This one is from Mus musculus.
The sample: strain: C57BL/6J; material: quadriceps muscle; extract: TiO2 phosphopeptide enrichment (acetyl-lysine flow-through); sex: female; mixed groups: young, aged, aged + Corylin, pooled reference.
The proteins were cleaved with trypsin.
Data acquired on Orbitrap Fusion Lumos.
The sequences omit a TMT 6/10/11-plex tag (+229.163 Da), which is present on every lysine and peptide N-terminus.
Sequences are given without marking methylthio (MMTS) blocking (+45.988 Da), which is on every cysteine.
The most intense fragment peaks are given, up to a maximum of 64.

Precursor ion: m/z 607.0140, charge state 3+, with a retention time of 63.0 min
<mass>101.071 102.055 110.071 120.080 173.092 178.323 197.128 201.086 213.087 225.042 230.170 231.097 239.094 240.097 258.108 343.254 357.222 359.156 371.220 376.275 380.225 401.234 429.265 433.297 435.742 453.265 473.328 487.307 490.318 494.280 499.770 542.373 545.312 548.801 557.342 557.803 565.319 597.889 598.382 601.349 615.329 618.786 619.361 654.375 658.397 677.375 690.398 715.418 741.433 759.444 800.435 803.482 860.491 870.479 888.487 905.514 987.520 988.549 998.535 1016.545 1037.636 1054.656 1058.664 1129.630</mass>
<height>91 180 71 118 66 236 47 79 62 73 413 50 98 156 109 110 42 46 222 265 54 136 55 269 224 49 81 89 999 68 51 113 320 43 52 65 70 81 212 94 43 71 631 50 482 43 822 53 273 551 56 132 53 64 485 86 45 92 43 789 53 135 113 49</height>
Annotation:
mz,ion
101.07,immonium Q
102.06,immonium E
173.09,int AE-CO
201.09,int AE
213.09,int TE-H2O
230.17,tag ion
231.10,int TE
240.10,int EQ-H2O
258.11,int EQ
343.25,b1
359.16,int TEQ
376.28,y1
433.30,y2
490.32,y3
545.31,b3
601.35,y4-H2O
619.36,y4
658.40,b4
690.40,y5
741.43,b5-H2O
759.44,b5
803.48,y6
860.49,a6
870.48,b6-H2O
888.49,b6
988.55,a7
998.54,b7-H2O
1016.55,b7
1129.63,b8
Peptide matches: {"ISDLTEQIAEGGK": 0.99}
Molecular formula: C73[13C]8H137N17[15N]2O27
Theoretical neutral mass: 1818.0140 Da
Mass error: +3.4 ppm
Bond coverage: 11 of 12
Observed mass: 1818.020 Da
Peptide ends: one end was not made by the enzyme
Stretches of unproven order: S2-D3